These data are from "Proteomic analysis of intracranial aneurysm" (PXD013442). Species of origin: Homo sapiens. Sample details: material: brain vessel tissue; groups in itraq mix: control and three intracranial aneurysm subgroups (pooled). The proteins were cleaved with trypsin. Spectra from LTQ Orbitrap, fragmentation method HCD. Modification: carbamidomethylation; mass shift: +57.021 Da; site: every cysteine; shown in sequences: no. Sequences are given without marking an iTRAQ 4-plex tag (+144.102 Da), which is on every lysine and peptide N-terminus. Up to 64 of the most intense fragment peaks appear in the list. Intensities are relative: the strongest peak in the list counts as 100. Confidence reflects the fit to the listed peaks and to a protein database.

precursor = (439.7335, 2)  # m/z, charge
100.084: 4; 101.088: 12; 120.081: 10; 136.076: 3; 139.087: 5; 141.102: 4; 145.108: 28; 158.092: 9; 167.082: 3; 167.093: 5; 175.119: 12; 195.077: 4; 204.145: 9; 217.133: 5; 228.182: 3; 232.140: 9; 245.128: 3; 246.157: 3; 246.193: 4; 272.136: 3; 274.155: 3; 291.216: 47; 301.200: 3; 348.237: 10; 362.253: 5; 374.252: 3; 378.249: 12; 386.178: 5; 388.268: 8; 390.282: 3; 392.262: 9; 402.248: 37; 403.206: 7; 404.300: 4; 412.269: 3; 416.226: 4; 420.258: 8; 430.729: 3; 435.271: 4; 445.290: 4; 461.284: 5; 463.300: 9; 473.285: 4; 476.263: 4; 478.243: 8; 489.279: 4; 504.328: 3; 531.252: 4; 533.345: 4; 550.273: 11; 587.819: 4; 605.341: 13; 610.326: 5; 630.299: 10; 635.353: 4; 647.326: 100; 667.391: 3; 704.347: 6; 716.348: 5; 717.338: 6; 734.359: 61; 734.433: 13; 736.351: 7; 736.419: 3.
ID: SGNMLGR - 85%; alternatively something unlisted - 15%
PTMs: only the fixed ones | Formula: C32[13C]3H63N12[15N]O11S | Calculated mass: 877.4562 Da | Mass error: -4.2 ppm | Intensity explained: 33% | Protein match: WD repeat and FYVE domain-containing protein 1 (WDFY1, Q8IWB7) | Taxon: Homo sapiens | Residues whose order the peaks leave open: G2-N3, M4-L5
Peak labels: y1 at 175.119; y4 at 476.263; b1 at 232.140; b3 at 403.206; b5 at 647.326; b6 at 704.347; y1-NH3 at 158.092; b3-NH3 at 386.178; b5-NH3 at 630.299; a1 at 204.145; p-H2O^2 at 430.729; cleaved tag at 145.108